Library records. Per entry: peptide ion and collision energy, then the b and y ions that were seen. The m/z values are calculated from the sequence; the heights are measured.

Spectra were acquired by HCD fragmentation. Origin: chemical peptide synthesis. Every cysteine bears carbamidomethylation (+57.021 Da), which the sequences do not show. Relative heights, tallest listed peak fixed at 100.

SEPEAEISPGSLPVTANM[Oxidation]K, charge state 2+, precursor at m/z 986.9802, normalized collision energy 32
> 147.113 6 <y1>
> 217.082 9 <b2>
> 294.148 17 <y2>
> 314.135 7 <b3>
> 408.191 16 <y3>
> 479.228 20 <y4>
> 514.214 46 <b5>
> 517.271 10 <y10²⁺>
> 580.276 55 <y5>
> 643.257 9 <b6>
> 756.341 11 <b7>
> 776.397 100 <y7>
> 889.481 14 <y8>
> 1033.535 11 <y10>
> 1130.587 86 <y11>
> 1217.620 35 <y12>
> 1330.703 6 <y13>

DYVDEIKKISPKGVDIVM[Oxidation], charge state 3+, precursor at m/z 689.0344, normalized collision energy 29
> 166.053 100 <y1>
> 265.122 20 <y2>
> 279.098 13 <b2>
> 378.166 4 <b3>
> 493.193 1 <b4>
> 596.316 2 <b10²⁺>
> 622.235 5 <b5>
> 708.890 3 <b12²⁺>
> 735.320 3 <b6>
> 786.935 4 <b14²⁺>
> 786.955 4 <y14²⁺>
> 844.449 25 <b15²⁺>
> 844.469 25 <y15²⁺>
> 874.470 3 <y8>
> 894.003 15 <y16²⁺>
> 900.991 55 <b16²⁺>
> 950.525 80 <b17²⁺>
> 961.502 2 <y9>
> 991.509 2 <b8>
> 1104.594 4 <b9>
> 1191.626 3 <b10>

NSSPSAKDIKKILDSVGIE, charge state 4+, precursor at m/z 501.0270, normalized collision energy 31
> 148.060 100 <y1>
> 202.082 25 <b2>
> 261.145 9 <y2>
> 289.114 3 <b3>
> 571.665 3 <y16³⁺>
> 749.417 1 <b14²⁺>
> 787.358 3 <b8>
> 792.933 5 <b15²⁺>
> 856.993 3 <y16²⁺>
> 870.978 52 <b17²⁺>
> 900.442 2 <b9>